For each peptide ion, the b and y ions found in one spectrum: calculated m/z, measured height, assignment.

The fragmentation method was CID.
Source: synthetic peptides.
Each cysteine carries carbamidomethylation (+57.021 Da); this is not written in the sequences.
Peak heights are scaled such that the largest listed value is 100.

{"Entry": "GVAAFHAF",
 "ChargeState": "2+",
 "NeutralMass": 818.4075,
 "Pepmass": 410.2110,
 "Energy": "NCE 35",
 "mz": [157.097, 166.086, 228.134, 237.123, 261.129, 299.171, 332.166, 374.182, 381.700, 446.240, 521.251, 583.299, 592.288, 654.336, 663.325],
 "intensity": [26, 2, 16, 2, 1, 17, 20, 4, 3, 2, 35, 2, 28, 3, 100],
 "assignment": ["b2", "y1", "b3", "y2", "y4++", "b4", "y6++", "y3", "y7++", "b5", "y4", "b6", "y5", "b7", "y6"]}

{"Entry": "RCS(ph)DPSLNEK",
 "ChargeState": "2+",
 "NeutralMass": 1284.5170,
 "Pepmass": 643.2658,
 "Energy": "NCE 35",
 "mz": [276.155, 295.661, 317.139, 390.198, 484.137, 485.200, 503.282, 565.215, 570.213, 590.314, 599.164, 687.367, 783.249, 802.394, 896.333, 969.392, 1010.376, 1139.419],
 "intensity": [3, 2, 7, 7, 2, 1, 3, 3, 3, 3, 58, 100, 2, 13, 5, 5, 5, 6],
 "assignment": ["y2", "y5++", "b2", "y3", "b3", "y8++", "y4", "y9++", "b9++", "y5", "b4", "y6", "b6", "y7", "b7", "y8", "b8", "b9"]}

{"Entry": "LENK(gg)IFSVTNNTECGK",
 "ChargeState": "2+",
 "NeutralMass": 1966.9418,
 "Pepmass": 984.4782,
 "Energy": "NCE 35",
 "mz": [357.177, 364.165, 493.208, 594.255, 599.315, 628.782, 685.324, 708.298, 712.399, 802.899, 806.393, 822.341, 859.467, 863.415, 882.915, 911.425, 923.389, 927.936, 946.499, 1022.457, 1045.568, 1109.489, 1146.615, 1256.558, 1260.658, 1369.642, 1374.701, 1475.749, 1604.792, 1611.780, 1764.822, 1821.844],
 "intensity": [6, 12, 5, 10, 20, 5, 2, 12, 54, 2, 11, 22, 44, 44, 3, 4, 84, 28, 13, 20, 36, 75, 9, 100, 5, 31, 5, 3, 7, 1, 3, 1],
 "assignment": ["b3", "y3", "y4", "y5", "b4", "y11++", "y12++", "y6", "b5", "b13++", "y13++", "y7", "b6", "y14++", "b14++", "b15++", "y8", "y15++", "b7", "y9", "b8", "y10", "b9", "y11", "b10", "y12", "b11", "b12", "b13", "y13", "b14", "b15"]}

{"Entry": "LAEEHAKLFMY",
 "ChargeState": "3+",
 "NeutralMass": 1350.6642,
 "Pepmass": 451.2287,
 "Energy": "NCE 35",
 "mz": [182.081, 185.128, 290.640, 313.122, 314.171, 455.236, 519.758, 520.282, 580.273, 584.279, 585.802, 619.797, 651.310, 701.369, 772.406, 779.405],
 "intensity": [31, 14, 3, 5, 2, 1, 4, 16, 2, 100, 77, 98, 3, 2, 3, 1],
 "assignment": ["y1", "b2", "b5++", "y2", "b3", "y7++", "y8++", "b9++", "b5", "y9++", "b10++", "y10++", "b6", "y5", "y6", "b7"]}

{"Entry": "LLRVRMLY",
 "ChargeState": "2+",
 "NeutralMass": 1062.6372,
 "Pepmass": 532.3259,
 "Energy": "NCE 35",
 "mz": [182.081, 227.175, 241.676, 291.657, 295.165, 319.727, 341.191, 383.277, 385.247, 419.242, 426.206, 441.789, 475.784, 482.345, 582.307, 638.446, 681.375, 769.487, 837.476, 882.571],
 "intensity": [56, 8, 3, 1, 14, 46, 3, 21, 33, 38, 5, 100, 23, 9, 14, 6, 44, 6, 10, 42],
 "assignment": ["y1", "b2", "b4++", "y4++", "y2", "b5++", "y5++", "b3", "b6++", "y6++", "y3", "b7++", "y7++", "b4", "y4", "b5", "y5", "b6", "y6", "b7"]}

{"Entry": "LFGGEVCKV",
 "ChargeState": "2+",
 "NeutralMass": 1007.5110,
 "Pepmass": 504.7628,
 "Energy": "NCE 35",
 "mz": [246.181, 261.160, 318.181, 375.203, 406.212, 446.223, 448.221, 603.314, 634.323, 691.344, 748.366, 763.344, 891.439, 895.434],
 "intensity": [5, 25, 3, 2, 8, 8, 8, 4, 3, 6, 100, 7, 3, 7],
 "assignment": ["y2", "b2", "b3", "b4", "y3", "b8++", "y8++", "b6", "y5", "y6", "y7", "b7", "b8", "y8"]}